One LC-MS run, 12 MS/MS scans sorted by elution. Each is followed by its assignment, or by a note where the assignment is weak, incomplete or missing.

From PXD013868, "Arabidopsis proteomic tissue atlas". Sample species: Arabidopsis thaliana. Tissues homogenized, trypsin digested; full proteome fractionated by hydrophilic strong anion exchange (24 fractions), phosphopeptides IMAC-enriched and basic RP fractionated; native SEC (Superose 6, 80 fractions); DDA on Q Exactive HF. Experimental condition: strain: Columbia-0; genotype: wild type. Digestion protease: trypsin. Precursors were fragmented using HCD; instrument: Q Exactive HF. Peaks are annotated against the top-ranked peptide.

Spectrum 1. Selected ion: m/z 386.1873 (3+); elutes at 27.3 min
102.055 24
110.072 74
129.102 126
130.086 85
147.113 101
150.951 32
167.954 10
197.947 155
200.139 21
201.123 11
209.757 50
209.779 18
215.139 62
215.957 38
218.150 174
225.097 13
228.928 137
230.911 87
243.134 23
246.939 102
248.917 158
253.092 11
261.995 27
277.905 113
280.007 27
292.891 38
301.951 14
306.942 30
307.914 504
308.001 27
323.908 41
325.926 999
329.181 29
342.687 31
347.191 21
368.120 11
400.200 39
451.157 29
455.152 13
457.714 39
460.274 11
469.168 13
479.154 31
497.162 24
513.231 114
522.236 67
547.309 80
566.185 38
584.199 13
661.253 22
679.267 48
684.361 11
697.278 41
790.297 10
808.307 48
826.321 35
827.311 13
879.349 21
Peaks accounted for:
y1	147.113
y2	218.150
y3	347.191
y4	460.274
y5	547.309
y6	684.361
y6 2+	342.687
y7 2+	400.200
y8 2+	457.714
y9 2+	522.236
b2	243.134
b6	697.278
y1-H2O	129.102
y1-NH3	130.086
y2-H2O	200.139
y2-NH3	201.123
y3-H2O	329.181
y9-H2O 2+	513.231
b6-H2O	679.267
a2	215.139
int DDH	368.120
int DDHS	455.152
int EDDH	497.162
imm E	102.055
imm H	110.072
Likeliest peptide: IEDDHSLEAK (prob. 0.99)
Precursor mass error: -0.6 ppm | Backbone bonds with an ion: 9 of 9 | Precursor neutral mass: 1155.540 Da

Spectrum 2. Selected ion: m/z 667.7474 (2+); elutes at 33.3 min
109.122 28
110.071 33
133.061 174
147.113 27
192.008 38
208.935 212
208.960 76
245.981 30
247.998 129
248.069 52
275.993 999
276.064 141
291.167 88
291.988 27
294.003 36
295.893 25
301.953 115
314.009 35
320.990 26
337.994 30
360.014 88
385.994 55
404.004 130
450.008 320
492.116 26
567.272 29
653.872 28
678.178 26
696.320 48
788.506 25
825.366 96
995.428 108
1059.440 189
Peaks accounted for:
y1	147.113
y3	291.167
y5	567.272
y6	696.320
y7	825.366
y9	1059.440
b2	276.064
y9-CH4SO	995.428
b4-H2O	492.116
a2	248.069
Likeliest peptide: DC(+57.02)SM(+15.99)EEFEGSK (prob. 0.99)
Precursor mass error: +0.0 ppm | Backbone bonds with an ion: 6 of 10 | Precursor neutral mass: 1333.480 Da

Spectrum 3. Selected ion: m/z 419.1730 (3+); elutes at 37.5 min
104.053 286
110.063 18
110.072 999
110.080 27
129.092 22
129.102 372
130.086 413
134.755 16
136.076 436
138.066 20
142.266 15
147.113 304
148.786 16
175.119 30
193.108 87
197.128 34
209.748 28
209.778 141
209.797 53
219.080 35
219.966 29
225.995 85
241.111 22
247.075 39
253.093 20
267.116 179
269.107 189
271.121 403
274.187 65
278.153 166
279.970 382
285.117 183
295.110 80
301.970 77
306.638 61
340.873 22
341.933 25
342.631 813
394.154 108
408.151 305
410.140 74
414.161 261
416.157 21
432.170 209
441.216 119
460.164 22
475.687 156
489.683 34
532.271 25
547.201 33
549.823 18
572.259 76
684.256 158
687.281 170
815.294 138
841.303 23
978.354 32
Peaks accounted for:
y1	147.113
y2	278.153
y3	441.216
y4	572.259
y5	687.281
b2	269.107
b3	432.170
b4 2+	285.117
b5	684.256
b5 2+	342.631
b6	815.294
b6 2+	408.151
b7	978.354
b7 2+	489.683
y1-H2O	129.102
y1-NH3	130.086
b3-H2O	414.161
a2	241.111
int DM-CO	219.080
int DM	247.075
int HD	253.093
int MY-CO	267.116
int MY	295.110
int DMY	410.140
int YHD	416.157
imm M	104.053
imm H	110.072
imm Y	136.076
Likeliest peptide: HMYHDMYMK (prob. 0.99)
Precursor mass error: -1.0 ppm | Backbone bonds with an ion: 7 of 8 | Precursor neutral mass: 1254.497 Da

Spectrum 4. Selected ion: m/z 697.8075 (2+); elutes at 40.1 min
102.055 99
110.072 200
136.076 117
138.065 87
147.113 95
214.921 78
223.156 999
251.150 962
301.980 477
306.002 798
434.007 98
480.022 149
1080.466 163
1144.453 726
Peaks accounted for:
y1	147.113
y9	1144.453
b2	251.150
y9-CH4SO	1080.466
a2	223.156
imm E	102.055
imm H	110.072
imm Y	136.076
Likeliest peptide: HLPMYDEM(+15.99)SQK (prob. 0.40) / HLPM(+15.99)YDEMSQK (prob. 0.20)
The fragments leave the site open.
Precursor neutral mass: 1393.600 Da

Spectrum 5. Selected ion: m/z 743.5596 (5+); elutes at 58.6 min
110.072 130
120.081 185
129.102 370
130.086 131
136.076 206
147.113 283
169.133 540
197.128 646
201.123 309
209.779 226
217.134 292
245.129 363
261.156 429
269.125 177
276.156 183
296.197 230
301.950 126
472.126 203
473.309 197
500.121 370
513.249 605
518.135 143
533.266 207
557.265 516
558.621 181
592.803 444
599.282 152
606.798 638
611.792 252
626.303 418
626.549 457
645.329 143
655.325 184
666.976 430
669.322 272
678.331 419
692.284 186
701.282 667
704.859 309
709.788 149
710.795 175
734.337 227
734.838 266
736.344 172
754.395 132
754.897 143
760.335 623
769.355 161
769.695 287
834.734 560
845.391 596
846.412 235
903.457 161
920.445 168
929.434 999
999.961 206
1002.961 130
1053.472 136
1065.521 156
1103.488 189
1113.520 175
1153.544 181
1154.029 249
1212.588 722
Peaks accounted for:
y1	147.113
y2	276.156
y6	760.335
y8 2+	513.249
y14 2+	845.391
y16 2+	929.434
y17 2+	1002.961
y18 2+	1053.472
y20 2+	1153.544
y20 3+	769.355
y22 3+	834.734
b2	245.129
b11	1113.520
b11 2+	557.265
b12	1212.588
b12 2+	606.798
b13 2+	655.325
b14 2+	704.859
b15 2+	754.395
y1-H2O	129.102
y1-NH3	130.086
b18-NH3 2+	920.445
a2	217.134
int VP-CO	169.133
int VP	197.128
int VT	201.123
int VPV	296.197
int PVVTTM(+15.99)	645.329
imm H	110.072
imm F	120.081
b15 2+ 13C	754.897
y20 3+ 13C	769.695
Likeliest peptide: FPLGEKPGGDDVPVVTTM(+15.99)PAPHSVEDHKPEEEEK (prob. 0.90)
Precursor mass error: +1.3 ppm | Backbone bonds with an ion: 14 of 33 | Precursor neutral mass: 3712.762 Da

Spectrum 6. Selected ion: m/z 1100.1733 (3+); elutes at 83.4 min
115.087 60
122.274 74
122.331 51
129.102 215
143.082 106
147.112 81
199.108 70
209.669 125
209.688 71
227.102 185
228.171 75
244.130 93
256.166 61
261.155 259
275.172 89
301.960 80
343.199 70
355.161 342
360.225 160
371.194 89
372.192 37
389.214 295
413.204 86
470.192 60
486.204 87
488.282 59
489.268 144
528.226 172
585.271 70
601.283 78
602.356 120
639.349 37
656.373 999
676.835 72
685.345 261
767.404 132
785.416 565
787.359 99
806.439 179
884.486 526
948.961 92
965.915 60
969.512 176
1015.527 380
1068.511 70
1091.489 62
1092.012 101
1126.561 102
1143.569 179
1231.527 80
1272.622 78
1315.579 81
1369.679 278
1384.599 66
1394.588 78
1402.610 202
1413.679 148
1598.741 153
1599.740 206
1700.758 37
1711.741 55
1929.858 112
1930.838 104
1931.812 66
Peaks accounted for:
y1	147.112
y3	275.172
y4	389.214
y5	488.282
y7	656.373
y8	785.416
y9	884.486
y10	1015.527
y12	1272.622
y13	1369.679
y13 2+	685.345
y15	1599.740
y18 2+	948.961
b2	143.082
b3	256.166
b4	371.194
b13	1315.579
b14	1402.610
b16	1598.741
y1-H2O	129.102
y4-NH3	372.192
y7-NH3	639.349
y8-H2O	767.404
y11-NH3	1126.561
y13-NH3 2+	676.835
b14-H2O	1384.599
a2	115.087
a3	228.171
a4	343.199
int PE-CO	199.108
int PE	227.102
int PEQ	355.161
int PVTD	413.204
int DPEQ	470.192
int PEQM	486.204
int PEQMV	585.271
Likeliest peptide: AAIDGC(+57.02)DGVFHTASPVTDDPEQMVEPAVNGAK (prob. 0.99)
Precursor mass error: +1.9 ppm | Backbone bonds with an ion: 17 of 31 | Precursor neutral mass: 3297.498 Da

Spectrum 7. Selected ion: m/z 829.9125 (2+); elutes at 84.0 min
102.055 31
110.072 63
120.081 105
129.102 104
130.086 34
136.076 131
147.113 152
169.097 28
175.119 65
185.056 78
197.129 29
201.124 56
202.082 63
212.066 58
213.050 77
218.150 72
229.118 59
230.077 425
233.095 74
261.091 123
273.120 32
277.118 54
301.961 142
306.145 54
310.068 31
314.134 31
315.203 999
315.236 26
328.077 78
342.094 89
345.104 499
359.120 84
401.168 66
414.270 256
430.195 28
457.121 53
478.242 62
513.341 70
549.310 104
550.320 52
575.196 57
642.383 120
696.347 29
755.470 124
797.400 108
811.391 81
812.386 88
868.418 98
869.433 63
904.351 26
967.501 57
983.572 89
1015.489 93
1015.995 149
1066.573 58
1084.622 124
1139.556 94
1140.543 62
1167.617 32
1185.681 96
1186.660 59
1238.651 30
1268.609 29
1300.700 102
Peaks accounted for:
y1	147.113
y2	218.150
y3	315.203
y4	414.270
y5	513.341
y6	642.383
y7	755.470
y9	983.572
y10	1084.622
y11	1185.681
y12	1300.700
b2	230.077
b3	359.120
b5	575.196
b8	904.351
y1-H2O	129.102
y1-NH3	130.086
y2-NH3	201.124
b2-H2O	212.066
b2-NH3	213.050
b3-NH3	342.094
b4-NH3	457.121
a2	202.082
int PA	169.097
int VP	197.129
int DL	229.118
imm E	102.055
Likeliest peptide: DNEDTTDLLEVVPAK (prob. 0.99)
Precursor mass error: +3.5 ppm | Backbone bonds with an ion: 12 of 14 | Precursor neutral mass: 1657.810 Da

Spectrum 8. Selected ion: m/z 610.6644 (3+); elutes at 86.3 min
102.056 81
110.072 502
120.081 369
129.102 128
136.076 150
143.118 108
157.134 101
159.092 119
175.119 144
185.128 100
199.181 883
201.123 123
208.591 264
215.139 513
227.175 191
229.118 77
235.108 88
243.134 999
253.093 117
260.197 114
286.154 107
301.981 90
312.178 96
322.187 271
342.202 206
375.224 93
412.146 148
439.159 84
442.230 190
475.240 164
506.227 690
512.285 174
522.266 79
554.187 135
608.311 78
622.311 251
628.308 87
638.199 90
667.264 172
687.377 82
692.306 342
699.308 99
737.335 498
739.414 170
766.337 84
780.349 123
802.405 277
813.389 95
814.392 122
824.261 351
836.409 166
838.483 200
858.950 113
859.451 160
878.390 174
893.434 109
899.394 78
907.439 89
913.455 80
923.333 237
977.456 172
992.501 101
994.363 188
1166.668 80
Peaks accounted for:
y2	260.197
y3	375.224
y4	512.285
y6	739.414
y7	838.483
y12 2+	687.377
y14 2+	802.405
y15 2+	858.950
b2	227.175
b3	342.202
b7	780.349
b8	893.434
b9	992.501
a2	199.181
int DDAH	439.159
imm H	110.072
y15 2+ 13C	859.451
Likeliest peptide: LLDDAHDLVVNLHDKI (prob. 0.99)
Precursor mass error: +1.7 ppm | Backbone bonds with an ion: 11 of 15 | Precursor neutral mass: 1828.971 Da

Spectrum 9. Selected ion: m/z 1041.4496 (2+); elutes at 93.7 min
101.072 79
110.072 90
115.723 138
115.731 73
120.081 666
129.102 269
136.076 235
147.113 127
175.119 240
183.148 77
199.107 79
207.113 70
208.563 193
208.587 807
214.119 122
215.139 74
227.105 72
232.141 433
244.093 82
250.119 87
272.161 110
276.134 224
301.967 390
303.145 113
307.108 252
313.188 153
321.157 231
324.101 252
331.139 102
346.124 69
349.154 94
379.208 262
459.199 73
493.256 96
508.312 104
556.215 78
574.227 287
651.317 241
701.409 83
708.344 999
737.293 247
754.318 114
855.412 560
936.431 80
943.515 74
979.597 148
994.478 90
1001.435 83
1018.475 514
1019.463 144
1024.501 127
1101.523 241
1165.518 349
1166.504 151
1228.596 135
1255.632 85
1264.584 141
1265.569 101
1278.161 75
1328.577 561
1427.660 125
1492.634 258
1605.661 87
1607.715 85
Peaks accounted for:
y1	175.119
y2	232.141
y3	379.208
y4	493.256
y6	651.317
y7	708.344
y8	855.412
y9	1018.475
y10	1165.518
y11	1328.577
b4	349.154
b7	754.318
y11-CH4SO	1264.584
b4-H2O	331.139
b5-H2O	459.199
b6-NH3	574.227
b7-NH3	737.293
a4	321.157
int FQ	276.134
imm Q	101.072
imm F	120.081
imm Y	136.076
Likeliest peptide: GGSFQNYYM(+15.99)YFGGTNFGR (prob. 0.99)
Precursor mass error: +5.2 ppm | Backbone bonds with an ion: 11 of 17 | Precursor neutral mass: 2080.885 Da

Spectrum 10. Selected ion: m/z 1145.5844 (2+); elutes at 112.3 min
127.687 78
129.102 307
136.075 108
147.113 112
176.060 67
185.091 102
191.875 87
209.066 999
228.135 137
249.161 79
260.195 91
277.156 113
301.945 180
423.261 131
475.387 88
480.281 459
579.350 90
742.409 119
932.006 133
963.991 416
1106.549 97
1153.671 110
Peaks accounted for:
y1	147.113
y2	260.195
y3	423.261
y4	480.281
y5	579.350
y6	742.409
y10	1153.671
y17 2+	963.991
b2	277.156
y1-H2O	129.102
a2	249.161
int SP	185.091
imm Y	136.075
Likeliest peptide: LYSPLGM(+15.99)ETEGLQLYVGYLK (prob. 0.90)
Precursor mass error: -2.6 ppm | Backbone bonds with an ion: 9 of 19 | Precursor neutral mass: 2289.154 Da

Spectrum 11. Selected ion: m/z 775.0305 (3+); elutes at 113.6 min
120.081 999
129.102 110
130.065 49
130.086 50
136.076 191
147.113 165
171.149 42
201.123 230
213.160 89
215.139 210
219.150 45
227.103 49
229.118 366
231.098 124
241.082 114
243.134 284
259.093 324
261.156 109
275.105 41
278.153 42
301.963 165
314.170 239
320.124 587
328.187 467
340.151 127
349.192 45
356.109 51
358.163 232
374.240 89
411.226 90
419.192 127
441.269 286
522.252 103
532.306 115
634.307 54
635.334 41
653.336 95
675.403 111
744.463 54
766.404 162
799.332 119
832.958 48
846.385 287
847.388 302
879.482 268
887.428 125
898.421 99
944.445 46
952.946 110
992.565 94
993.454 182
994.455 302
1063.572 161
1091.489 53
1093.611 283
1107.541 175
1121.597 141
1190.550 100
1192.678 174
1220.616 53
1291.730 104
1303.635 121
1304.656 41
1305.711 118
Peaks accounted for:
y1	147.113
y2	278.153
y3	349.192
y8	944.445
y9	1091.489
y10	1190.550
y11	1303.635
y17 2+	887.428
y18 2+	952.946
b3	320.124
b4	419.192
y1-H2O	129.102
y1-NH3	130.086
imm F	120.081
Likeliest peptide: DGFVMGEGAGVLVM(+15.99)ESLEHAMK (prob. 0.90)
Precursor mass error: +0.1 ppm | Backbone bonds with an ion: 10 of 21 | Precursor neutral mass: 2322.070 Da
Another precursor seems to contribute: DIVLLFPDIDGDSK (2+), giving b2 229.118, b3 328.187, b4 441.269, y6 634.307, y8 846.385, y9 993.454

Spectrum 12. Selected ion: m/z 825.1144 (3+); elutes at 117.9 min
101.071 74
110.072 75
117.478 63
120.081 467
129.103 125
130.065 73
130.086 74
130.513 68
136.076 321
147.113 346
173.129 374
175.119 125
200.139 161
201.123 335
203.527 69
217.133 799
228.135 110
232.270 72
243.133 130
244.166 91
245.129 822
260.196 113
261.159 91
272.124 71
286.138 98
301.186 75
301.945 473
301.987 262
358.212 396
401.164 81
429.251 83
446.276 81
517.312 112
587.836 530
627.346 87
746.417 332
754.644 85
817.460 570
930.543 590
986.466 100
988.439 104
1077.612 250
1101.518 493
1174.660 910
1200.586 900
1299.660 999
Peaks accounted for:
y1	147.113
y2	260.196
y3	446.276
y4	517.312
y6	746.417
y7	817.460
y8	930.543
y9	1077.612
y10	1174.660
y10 2+	587.836
b2	201.123
b9	988.439
b10	1101.518
b11	1200.586
b12	1299.660
y1-H2O	129.103
y1-NH3	130.086
y3-NH3	429.251
a2	173.129
int PF-CO	217.133
int PF	245.129
int FL	261.159
int PFL	358.212
imm Q	101.071
imm H	110.072
imm F	120.081
imm Y	136.076
Likeliest peptide: SLIYSGDHDLVVPFLATQAWIK (prob. 0.90)
Precursor mass error: +6.5 ppm | Backbone bonds with an ion: 13 of 21 | Precursor neutral mass: 2472.321 Da